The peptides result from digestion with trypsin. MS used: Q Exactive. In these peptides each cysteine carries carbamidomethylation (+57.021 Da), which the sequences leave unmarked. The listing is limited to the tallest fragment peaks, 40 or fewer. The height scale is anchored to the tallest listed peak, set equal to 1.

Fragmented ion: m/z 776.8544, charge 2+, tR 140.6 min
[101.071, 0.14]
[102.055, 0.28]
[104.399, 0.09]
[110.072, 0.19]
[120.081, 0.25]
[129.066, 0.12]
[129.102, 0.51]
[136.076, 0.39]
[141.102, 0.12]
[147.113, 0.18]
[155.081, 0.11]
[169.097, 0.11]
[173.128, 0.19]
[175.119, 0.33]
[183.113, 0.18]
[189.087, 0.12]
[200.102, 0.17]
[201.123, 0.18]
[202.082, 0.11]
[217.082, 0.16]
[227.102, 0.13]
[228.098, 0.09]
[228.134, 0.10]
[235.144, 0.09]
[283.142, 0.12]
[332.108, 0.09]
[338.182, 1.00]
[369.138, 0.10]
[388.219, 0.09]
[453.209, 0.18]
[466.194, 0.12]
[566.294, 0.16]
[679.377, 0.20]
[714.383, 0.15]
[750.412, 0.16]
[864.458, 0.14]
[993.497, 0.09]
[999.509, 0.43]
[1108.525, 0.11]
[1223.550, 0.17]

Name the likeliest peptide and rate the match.
LSEDDENAIIDYR
Estimated confidence: high, 90%
Could also be: -

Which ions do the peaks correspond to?
102.055	Imm-E
136.076	Imm-Y
173.128	a(2)
175.119	y(1)
183.113	b(2)-H2O
189.087	int SE-CO
201.123	b(2)
217.082	int SE
332.108	int SED
338.182	y(2)
453.209	y(3)
566.294	y(4)
679.377	y(5)
750.412	y(6)
864.458	y(7)
993.497	y(8)
1108.525	y(9)
1223.550	y(10)

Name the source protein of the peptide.
PF03961 family protein (L490_4232, A0ABR4RJM0), residues 168 to 180.

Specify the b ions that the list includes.
b2.

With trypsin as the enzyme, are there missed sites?
Missed cleavages: none.

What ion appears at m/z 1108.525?
The signal at m/z 1108.525 corresponds to y(9), namely the last 9 residues (DENAIIDYR), charge 1+.